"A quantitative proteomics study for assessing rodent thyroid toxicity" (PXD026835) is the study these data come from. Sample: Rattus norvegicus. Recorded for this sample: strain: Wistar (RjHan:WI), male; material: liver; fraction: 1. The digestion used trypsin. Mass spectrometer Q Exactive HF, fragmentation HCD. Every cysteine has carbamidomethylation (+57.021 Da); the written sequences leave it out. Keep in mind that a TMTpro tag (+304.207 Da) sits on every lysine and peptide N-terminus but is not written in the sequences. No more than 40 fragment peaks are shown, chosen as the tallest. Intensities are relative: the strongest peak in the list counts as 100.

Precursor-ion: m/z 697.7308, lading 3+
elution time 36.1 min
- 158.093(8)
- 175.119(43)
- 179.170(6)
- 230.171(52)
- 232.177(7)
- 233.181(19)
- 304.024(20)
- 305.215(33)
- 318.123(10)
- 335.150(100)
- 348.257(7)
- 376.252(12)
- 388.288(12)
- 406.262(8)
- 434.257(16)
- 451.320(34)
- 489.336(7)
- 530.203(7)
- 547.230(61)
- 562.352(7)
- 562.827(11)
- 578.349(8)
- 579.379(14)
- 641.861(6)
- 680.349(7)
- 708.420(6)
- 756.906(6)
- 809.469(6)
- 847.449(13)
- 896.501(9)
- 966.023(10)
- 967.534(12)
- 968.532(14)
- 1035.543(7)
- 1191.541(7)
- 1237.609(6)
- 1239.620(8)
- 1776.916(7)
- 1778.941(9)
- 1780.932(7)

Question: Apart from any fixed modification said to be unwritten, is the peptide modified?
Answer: No, none to report.

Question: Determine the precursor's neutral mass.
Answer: 2090.171 Da, which is the difference m/z − 1.00728 multiplied by 3.

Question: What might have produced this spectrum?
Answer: {"EKEEASTEQK": "99%"}

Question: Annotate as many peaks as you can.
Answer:
m/z 305.215: tag ion
m/z 406.262: a1
m/z 434.257: b1
m/z 451.320: y1
m/z 562.352: y2-17
m/z 562.827: b4^2+
m/z 579.379: y2
m/z 641.861: b6^2+
m/z 708.420: y3
m/z 756.906: b8^2+
m/z 809.469: y4
m/z 896.501: y5
m/z 967.534: y6
m/z 968.532: y6 isotope

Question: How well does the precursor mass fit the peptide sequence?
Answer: m/z (calc) = 697.7298; error = +1.4 ppm.

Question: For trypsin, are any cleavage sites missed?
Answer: The missed-cleavage count is 1, with no cut after K2.

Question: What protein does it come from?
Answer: Solute carrier family 2, facilitated glucose transporter member 2 (Slc2a2, P12336), residues 277 to 286 (shared; other genes: 1).

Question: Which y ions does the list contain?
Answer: y1, y2, y3, y4, y5 and y6.